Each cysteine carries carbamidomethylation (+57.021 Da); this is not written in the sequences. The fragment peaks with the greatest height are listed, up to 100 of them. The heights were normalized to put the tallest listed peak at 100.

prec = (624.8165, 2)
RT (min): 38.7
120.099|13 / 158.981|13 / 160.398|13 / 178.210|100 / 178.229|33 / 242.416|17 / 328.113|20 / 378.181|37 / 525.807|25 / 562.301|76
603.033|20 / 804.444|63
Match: ESEVK[GG]ALCAK, 0.90
Chemical formula: C51H89N15O19S
Theoretical neutral mass: 1247.6180 Da
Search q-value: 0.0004
Source protein: Serine/threonine-protein phosphatase 4 catalytic subunit (PPP4C, P60510)
Residues: 22-31
Measured neutral mass: 1247.618 Da
Labelled peaks: {"328.113": "b3-H2O", "378.181": "y3", "562.301": "y5", "804.444": "y6"}

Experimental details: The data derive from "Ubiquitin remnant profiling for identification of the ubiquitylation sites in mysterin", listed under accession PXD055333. The material is from Homo sapiens. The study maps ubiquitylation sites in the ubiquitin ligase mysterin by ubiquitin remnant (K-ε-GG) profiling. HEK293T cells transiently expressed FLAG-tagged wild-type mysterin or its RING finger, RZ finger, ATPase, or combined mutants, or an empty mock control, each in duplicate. Recorded for this sample: strain: HEK293T; material: cells; genotype: mysterin RING finger and RZ finger mutant (H4014N/H4509A) overexpression; extract: K-ε-GG ubiquitin remnant peptide enrichment. The sample was digested using trypsin. Run on Orbitrap Fusion Lumos, fragmented with HCD.